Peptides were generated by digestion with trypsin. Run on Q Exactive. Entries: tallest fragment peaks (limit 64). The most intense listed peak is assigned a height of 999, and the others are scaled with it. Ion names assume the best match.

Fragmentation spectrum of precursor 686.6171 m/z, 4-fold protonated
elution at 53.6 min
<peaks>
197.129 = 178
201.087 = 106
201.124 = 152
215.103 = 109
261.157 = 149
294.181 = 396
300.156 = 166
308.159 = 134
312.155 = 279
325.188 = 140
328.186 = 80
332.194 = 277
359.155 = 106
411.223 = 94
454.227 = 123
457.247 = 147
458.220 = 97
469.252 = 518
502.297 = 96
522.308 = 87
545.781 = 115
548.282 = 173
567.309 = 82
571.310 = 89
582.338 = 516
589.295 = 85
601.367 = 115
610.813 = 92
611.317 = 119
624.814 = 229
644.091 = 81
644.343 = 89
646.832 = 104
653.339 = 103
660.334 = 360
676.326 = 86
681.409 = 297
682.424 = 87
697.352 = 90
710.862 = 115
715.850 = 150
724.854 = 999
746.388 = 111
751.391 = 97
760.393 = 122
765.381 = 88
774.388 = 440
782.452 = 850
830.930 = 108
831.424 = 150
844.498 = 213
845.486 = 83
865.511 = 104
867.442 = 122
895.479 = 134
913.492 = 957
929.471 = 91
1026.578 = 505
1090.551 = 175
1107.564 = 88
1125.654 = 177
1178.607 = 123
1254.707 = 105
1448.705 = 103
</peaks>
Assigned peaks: y9 at 913.492 | y8 at 782.452 | y5 at 469.252 | y6 at 582.338 | y10 at 1026.578 | y7 at 681.409 | int. PVD at 312.155 | y4 at 332.194 | y11 at 1125.654 | int. PVDVH at 548.282 | int. AEV at 300.156 | y3 at 261.157 | y9++ at 457.247 | y9-H2O at 895.479 | int. SAAE at 359.155 | y12 at 1254.707 | int. PVDV at 411.223 | y25++++ 13C at 644.343 | y25++++ at 644.091
Plausible peptides:
* GIPVDVHKEEGVSAAEVIMTVLHAGGK (prob. 0.90)
Formula: C120H199N33O38S; Share of listed intensity explained: 45%; Bonds covered: 11 of 26; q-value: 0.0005; Neutral mass: 2742.439 Da; Residues whose order the peaks leave open: G1-I2, P3-A15, G25-K27
Likely also present: NPLELVDVADQLKDVDFK/3 at m/z 686.70, with y2 at 294.181 | b3 at 325.188 | b4 at 454.227 | y9 at 1107.564 | y10 at 1178.607